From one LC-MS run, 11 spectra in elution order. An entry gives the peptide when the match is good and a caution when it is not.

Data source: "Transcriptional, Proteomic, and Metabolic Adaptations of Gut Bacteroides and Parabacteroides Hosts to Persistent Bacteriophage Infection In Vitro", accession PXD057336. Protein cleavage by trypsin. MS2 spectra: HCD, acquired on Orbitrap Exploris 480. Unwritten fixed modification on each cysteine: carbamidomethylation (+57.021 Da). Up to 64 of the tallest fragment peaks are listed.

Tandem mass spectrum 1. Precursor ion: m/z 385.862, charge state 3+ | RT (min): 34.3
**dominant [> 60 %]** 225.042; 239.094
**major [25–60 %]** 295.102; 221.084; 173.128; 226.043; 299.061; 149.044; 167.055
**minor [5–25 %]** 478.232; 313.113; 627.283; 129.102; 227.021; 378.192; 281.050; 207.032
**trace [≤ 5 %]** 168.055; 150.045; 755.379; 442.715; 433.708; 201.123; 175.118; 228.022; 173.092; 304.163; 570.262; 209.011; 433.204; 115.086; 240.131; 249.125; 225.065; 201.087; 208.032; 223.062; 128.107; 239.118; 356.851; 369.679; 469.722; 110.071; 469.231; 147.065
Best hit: SIAEKGHEER (99%)
Formula: C47H78N16O18 | Calculated monoisotopic mass: 1154.5680 Da | Explained intensity: 18% | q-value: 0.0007
Identified fragments:
immonium H	110.07
a2	173.13
y1	175.12
b2	201.12
y2	304.16
y9 3+	356.85
y6-NH3 2+	369.68
y6 2+	378.19
y3	433.20
y7-H2O 2+	433.71
y7 2+	442.72
y8-H2O 2+	469.23
y8-NH3 2+	469.72
y8 2+	478.23
y4	570.26
y5	627.28
y6	755.38

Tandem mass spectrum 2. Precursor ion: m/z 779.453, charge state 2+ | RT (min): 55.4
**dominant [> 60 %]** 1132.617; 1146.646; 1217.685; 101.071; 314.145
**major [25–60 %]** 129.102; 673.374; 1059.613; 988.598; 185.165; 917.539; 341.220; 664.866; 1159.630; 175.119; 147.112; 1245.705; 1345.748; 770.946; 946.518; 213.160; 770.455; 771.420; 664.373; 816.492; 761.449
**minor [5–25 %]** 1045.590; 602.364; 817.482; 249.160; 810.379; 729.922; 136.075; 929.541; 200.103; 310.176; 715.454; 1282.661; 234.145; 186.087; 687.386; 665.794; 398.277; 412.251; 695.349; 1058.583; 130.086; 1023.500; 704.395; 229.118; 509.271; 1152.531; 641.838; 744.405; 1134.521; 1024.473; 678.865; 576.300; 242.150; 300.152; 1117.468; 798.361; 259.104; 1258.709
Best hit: KGLVTEGVEEVIKR as its M+1 isotope (90%)
Formula: C68H121N19O22 | Calculated monoisotopic mass: 1555.8934 Da | Explained intensity: 8% | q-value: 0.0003
Identified fragments:
y1	175.12
b4	398.28
y8	929.54
y9	1058.58
y10	1159.63
y11	1258.71

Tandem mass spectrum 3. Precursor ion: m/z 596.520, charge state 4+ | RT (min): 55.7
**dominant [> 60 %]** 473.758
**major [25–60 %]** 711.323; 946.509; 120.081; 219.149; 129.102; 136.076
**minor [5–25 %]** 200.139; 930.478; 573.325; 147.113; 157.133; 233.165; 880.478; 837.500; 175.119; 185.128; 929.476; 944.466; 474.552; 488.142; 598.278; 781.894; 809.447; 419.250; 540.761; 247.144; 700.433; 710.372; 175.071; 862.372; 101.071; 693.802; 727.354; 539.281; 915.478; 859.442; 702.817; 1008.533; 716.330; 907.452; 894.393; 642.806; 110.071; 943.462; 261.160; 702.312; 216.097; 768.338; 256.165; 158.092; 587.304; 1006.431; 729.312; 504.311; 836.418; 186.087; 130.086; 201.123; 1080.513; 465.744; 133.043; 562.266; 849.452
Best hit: DSNTGAISTDPENHNLMCHLR as its M+1 isotope (65%); DSNTGAISTDPEN[Deamidated]HNLMCHLR (20%)
Either deamidation, or the instrument picked a heavier isotope.
Identified fragments for the leading candidate:
immonium H	110.07
immonium C(cam)	133.04
y1-NH3	158.09
a2	175.07
y1	175.12
y8 2+	540.76
y11-NH3 2+	702.31
y11-NH3 2+ isotope	702.82
y5	716.33
b8-NH3	729.31
y12 2+	768.34
y14 2+	862.37
y7	943.46
y7 isotope	944.47
y8	1080.51

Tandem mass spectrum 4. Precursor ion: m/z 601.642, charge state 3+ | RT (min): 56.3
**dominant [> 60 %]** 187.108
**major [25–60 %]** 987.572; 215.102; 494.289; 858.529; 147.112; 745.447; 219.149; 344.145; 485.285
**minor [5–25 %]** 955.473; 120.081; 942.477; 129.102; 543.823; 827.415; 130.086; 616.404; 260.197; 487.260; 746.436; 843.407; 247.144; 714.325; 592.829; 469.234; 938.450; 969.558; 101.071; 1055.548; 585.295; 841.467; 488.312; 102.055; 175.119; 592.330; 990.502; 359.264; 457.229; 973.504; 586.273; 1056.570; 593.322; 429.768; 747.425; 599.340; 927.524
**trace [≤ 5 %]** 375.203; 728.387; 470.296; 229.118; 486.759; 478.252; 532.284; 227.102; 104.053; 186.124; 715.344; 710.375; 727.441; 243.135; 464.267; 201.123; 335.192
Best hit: no confident match

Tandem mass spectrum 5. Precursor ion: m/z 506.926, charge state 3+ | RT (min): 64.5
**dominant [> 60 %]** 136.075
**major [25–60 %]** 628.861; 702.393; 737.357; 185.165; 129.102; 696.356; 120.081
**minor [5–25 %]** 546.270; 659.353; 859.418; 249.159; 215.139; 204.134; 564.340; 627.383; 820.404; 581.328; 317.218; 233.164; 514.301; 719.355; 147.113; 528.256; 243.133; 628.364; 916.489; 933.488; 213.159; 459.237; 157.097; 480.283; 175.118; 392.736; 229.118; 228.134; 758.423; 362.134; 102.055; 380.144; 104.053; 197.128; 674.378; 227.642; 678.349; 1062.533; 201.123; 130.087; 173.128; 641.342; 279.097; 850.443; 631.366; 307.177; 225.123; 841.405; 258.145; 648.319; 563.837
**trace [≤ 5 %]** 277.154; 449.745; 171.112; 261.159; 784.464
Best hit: KGLCSIYDTYLGK as its M+1 isotope (99%)
Formula: C68H108N16O21S | Calculated monoisotopic mass: 1516.7596 Da | Explained intensity: 40% | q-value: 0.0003
Identified fragments:
y1-H2O	129.10
y1-NH3	130.09
immonium Y	136.08
y1	147.11
y2	204.13
y3	317.22
internal YDT-H2O	362.13
internal YDT	380.14
b4	459.24
y4	480.28
b5-H2O	528.26
b5	546.27
y5	581.33
b6-H2O	641.34
b6	659.35
y6-H2O	678.35
y6	696.36
y7-H2O	841.41
y7	859.42

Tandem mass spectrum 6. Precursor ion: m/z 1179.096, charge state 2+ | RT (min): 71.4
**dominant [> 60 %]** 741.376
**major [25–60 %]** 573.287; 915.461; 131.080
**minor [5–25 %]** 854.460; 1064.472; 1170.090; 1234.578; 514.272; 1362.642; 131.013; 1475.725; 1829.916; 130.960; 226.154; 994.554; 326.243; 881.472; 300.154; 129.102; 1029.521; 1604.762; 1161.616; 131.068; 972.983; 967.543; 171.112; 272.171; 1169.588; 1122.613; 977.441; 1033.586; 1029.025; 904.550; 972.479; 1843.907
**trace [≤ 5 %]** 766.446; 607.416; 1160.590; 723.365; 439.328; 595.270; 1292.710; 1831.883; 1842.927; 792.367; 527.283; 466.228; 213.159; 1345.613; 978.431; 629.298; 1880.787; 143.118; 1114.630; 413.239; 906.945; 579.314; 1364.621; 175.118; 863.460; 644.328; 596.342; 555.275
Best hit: GLELNPKEIQGISGQYDNQPR as its M+1 isotope (99%)
Formula: C101H162N30O35 | Calculated monoisotopic mass: 2355.1819 Da | Explained intensity: 49% | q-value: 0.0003
Identified fragments:
a2	143.12
b2	171.11
y1	175.12
internal PK	226.15
y2	272.17
b3	300.15
b4	413.24
y4	514.27
b5	527.28
internal PKEIQ	596.34
y5	629.30
y6	792.37
b8-H2O	863.46
b8	881.47
y16-NH3 2+	906.95
y16 2+	915.46
y17 2+	972.48
y17 2+ isotope	972.98
y8	977.44
b9	994.55
y18 2+	1029.03
y18 2+ isotope	1029.52
y9	1064.47
b10	1122.61
b11-H2O	1161.62
precursor-H2O 2+	1169.59
precursor-NH3 2+	1170.09
y11	1234.58
b12	1292.71
y12-NH3	1345.61
y12	1362.64
y13	1475.73
y14	1604.76
y16	1829.92
b17	1842.93

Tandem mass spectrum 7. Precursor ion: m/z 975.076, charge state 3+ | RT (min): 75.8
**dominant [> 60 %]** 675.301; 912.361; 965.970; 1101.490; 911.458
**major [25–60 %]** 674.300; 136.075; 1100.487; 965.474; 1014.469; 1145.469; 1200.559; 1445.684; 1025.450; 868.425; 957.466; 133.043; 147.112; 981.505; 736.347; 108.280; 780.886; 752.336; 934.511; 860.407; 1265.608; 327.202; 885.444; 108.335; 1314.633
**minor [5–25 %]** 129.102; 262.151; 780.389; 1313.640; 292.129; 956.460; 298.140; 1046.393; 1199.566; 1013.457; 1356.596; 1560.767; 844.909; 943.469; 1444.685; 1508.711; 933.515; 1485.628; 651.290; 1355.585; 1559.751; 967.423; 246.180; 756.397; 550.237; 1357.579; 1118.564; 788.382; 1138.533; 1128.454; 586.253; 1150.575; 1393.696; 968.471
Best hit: CPNCGNETLVYQEGCLICTTCGASR as its M+3 isotope (80%); CPNCGNETLVYQ[Deamidated]EGCLICTTCGASR as its M+2 isotope (5%)
Either deamidation, or the instrument picked a heavier isotope.
Identified fragments for the leading candidate:
a1	133.04
immonium Y	136.08
y2	262.15
y5	550.24
y6	651.29
y7	752.34
y8	912.36
y9	1025.45
b9	1046.39
y19-H2O 2+	1100.49
y10	1138.53
b10	1145.47
y12	1355.59
y12 isotope	1356.60

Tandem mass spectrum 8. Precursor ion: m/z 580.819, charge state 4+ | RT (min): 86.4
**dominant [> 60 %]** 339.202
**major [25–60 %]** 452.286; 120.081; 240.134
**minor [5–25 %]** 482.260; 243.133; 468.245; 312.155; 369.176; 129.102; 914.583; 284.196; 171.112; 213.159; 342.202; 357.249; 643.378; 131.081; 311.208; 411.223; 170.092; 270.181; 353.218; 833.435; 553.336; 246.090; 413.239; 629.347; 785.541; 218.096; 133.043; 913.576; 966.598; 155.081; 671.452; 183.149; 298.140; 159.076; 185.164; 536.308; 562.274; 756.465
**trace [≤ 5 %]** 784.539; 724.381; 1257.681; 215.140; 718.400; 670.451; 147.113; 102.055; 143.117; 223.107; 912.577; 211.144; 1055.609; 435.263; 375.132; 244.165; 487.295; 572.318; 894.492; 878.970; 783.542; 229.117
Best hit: SAILQAHMLEVCPLIAEAKPK as its M+1 isotope (55%); VELALEPGRFYDLVRWGTAK (5%)
More than one sequence is compatible with the scan.
Identified fragments for the leading candidate:
immonium E	102.06
y1-H2O	129.10
a2	131.08
immonium C(cam)	133.04
y1	147.11
b2	159.08
y2	244.17
y6	643.38
y7	756.47
y9	966.60

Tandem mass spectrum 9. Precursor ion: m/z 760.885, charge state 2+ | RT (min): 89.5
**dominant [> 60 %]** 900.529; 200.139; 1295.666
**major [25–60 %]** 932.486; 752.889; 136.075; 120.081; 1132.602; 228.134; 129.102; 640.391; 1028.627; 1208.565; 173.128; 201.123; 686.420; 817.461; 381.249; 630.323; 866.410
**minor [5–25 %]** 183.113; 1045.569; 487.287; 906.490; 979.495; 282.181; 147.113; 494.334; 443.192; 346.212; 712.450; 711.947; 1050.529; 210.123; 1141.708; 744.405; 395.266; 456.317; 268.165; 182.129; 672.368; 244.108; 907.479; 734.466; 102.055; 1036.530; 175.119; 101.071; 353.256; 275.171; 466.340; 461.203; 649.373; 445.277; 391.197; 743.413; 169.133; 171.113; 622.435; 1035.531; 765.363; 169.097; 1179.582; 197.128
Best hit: QVYSLD[Dehydrated]M[Oxidation]GALVAGAK (45%); QVYS[Dehydrated]LDM[Oxidation]GALVAGAK (40%)
Too few site-determining ions to place the modification firmly.
Identified fragments for the leading candidate:
a1	101.07
y1-H2O	129.10
immonium Y	136.08
y1	147.11
a2	200.14
y2-NH3	201.12
b2-H2O	210.12
b2	228.13
y3	275.17
y4	346.21
b3	391.20
y5	445.28
b4-NH3	461.20
y8	686.42

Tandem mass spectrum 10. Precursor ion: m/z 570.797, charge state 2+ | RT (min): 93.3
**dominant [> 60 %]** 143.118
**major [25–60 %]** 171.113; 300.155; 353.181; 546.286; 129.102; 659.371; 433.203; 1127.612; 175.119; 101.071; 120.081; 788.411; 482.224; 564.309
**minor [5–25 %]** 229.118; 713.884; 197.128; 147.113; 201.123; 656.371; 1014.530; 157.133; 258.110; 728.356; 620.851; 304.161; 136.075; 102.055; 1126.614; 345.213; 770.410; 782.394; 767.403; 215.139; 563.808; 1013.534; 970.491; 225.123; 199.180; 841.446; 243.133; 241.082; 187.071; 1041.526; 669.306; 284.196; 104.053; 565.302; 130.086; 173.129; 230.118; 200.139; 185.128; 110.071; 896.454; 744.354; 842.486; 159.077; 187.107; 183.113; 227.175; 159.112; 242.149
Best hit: QLQ[Ammonia-loss]ELIEER (80%); Q[Ammonia-loss]LQELIEER (10%)
Too few site-determining ions to place the modification firmly.
From protein: V-type ATP synthase alpha chain (atpA, A0A414L3Q8)
Identified fragments for the leading candidate:
a1	101.07
immonium E	102.06
y1	175.12
b2-NH3	225.12
b2	242.15
y2	304.16
b3	353.18
y3	433.20
b4	482.22
y4	546.29
y5	659.37
y6	788.41
Probably co-isolated: VAELYAAFEK (2+), giving y1 147.11, b2 171.11, b3 300.16, y6 728.36, y7 841.45, y8 970.49, y9 1041.53

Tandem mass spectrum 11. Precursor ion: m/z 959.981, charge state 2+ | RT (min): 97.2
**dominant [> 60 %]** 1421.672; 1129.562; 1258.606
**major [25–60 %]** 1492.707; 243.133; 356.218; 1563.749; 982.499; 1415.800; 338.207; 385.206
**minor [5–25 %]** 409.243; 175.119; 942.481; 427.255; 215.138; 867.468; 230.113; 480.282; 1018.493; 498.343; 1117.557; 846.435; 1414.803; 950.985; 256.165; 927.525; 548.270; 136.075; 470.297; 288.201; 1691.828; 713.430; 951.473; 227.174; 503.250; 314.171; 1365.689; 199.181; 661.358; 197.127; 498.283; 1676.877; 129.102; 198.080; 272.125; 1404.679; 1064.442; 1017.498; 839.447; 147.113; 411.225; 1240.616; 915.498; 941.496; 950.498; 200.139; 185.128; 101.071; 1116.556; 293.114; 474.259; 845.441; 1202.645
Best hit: ELLAAYEFDGD[Dehydrated]NTPIIR (85%)
Formula: C87H131N21O28 | Calculated monoisotopic mass: 1917.9472 Da | Explained intensity: 65% | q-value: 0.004 | From protein: Elongation factor Tu (tuf, A0A4Q5HIY9)
Identified fragments:
immonium Y	136.08
y1	175.12
internal LA	185.13
internal LL-CO	199.18
a2	215.14
internal LL	227.17
b2	243.13
internal LAA	256.17
y2	288.20
internal YE	293.11
b3-H2O	338.21
b3	356.22
b4-H2O	409.24
b4	427.26
b5-H2O	480.28
y4	498.34
b6	661.36
y6	713.43
y8	867.47
precursor-H2O 2+	950.99
precursor-NH3 2+	951.47
y9	982.50
y10	1129.56
y11	1258.61
y12	1421.67
y13	1492.71
y14	1563.75